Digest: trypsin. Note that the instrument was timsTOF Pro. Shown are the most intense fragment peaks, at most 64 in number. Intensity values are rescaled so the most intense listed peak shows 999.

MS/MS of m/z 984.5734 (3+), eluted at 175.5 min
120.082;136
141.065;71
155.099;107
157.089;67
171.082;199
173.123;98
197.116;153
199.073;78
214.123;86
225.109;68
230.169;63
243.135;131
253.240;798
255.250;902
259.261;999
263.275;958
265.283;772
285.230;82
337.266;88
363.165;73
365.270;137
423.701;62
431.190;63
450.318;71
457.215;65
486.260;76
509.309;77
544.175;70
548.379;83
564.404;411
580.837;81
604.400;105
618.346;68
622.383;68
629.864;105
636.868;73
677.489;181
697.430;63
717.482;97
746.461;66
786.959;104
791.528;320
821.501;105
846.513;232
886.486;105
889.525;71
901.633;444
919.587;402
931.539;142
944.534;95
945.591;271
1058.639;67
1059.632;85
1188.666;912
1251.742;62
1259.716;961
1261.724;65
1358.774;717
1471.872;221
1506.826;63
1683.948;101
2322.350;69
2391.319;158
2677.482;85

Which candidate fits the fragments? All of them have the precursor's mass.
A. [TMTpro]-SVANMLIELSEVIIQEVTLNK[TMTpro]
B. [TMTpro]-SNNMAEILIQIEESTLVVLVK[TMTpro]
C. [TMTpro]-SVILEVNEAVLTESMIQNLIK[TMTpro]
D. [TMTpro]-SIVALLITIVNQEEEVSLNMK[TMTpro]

Candidate C, [TMTpro]-SVILEVNEAVLTESMIQNLIK[TMTpro].

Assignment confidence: 0.99
Peak labels:
1259.72	b9
1188.67	b8
1358.77	b10
564.40	y2
919.59	y5
791.53	y4
945.59	b6
846.51	b5
1471.87	b11
677.49	y3
604.40	b3
1683.95	b13-H2O
717.48	b4
1059.63	b7